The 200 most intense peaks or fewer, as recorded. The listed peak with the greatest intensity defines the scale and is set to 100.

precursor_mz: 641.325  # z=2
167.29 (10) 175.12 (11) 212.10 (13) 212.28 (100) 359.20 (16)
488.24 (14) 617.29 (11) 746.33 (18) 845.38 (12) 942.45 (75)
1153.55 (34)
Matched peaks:
942.45	y(8)
1153.55	y(10)
746.33	y(6)
359.20	y(3)
488.24	y(4)
212.10	internal PN
175.12	y(1)
617.29	y(5)
Best hit: KPNPVEEEPSR
Certainty: 0.99
Lower-ranked matches: none
Explained intensity: 61%; Bond coverage: 7 of 10; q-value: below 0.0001; Organism: Homo sapiens; Precursor neutral mass: 1280.635 Da; Order not fixed by the main ion series: P2-N3, P4-V5, P9-S10

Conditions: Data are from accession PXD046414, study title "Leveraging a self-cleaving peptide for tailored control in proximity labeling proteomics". Material from Homo sapiens was analysed. Dox induction 24 h, 50 µM biotin 1 h; RIPA lysis, streptavidin Sepharose pull-down, on-bead trypsin digest; nanoLC on Aurora C18 column, Q Exactive HF, DDA top-12. Recorded for this sample: material: cells; extract: streptavidin pull-down of biotinylated proteins. Digestion enzyme: trypsin. For these measurements the instrument was Q Exactive HF. Multiply charged fragments may be listed at their singly charged m/z, since the data were charge-deconvoluted.